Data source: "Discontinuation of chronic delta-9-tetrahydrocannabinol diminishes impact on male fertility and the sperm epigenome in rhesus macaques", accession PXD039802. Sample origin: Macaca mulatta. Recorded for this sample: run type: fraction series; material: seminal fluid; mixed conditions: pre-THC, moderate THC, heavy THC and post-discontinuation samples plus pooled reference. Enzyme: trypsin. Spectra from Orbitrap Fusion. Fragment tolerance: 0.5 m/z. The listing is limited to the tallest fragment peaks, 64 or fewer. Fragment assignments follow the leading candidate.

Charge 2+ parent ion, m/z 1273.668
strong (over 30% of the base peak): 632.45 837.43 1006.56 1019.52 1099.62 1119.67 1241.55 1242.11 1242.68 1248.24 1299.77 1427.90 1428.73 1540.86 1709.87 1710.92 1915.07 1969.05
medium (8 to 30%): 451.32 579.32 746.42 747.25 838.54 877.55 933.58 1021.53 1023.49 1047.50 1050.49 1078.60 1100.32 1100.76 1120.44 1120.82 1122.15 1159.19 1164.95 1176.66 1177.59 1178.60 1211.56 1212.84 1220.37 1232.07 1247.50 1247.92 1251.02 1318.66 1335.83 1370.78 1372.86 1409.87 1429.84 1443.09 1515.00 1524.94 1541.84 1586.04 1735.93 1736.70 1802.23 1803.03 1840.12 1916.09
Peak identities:
ion	m/z
y11	1427.90
b13	1709.87
y11 isotope	1428.73
b7	1119.67
b13 isotope	1710.92
b6	1006.56
y12	1540.86
y5	837.43
y9	1299.77
y15	1915.07
y7	1099.62
b3	632.45
y11-18	1409.87
y8	1212.84
y1	451.32
b8	1176.66
y15 isotope	1916.09
y3	579.32
b4	746.42
y10	1370.78
y5 isotope	838.54
b5	877.55
y12 isotope	1541.84
Peptide call: [TMTpro]-VLN[Deamidated]NMEIGASLFDEEGAK[TMTpro], 0.90; else [TMTpro]-VLNN[Deamidated]MEIGASLFDEEGAK[TMTpro], 0.10
Mods: a TMTpro tag on the N-terminus, deamidation on N3 and a TMTpro tag on K18; Chemical formula: C99[13C]14H182N22[15N]4O37S; Calculated mass: 2545.3231 Da; Bonds covered: 12 of 17; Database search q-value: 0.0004; Neutral mass: 2545.321 Da; Order not fixed by the main ion series: V1-N3, F12-D13, G16-A17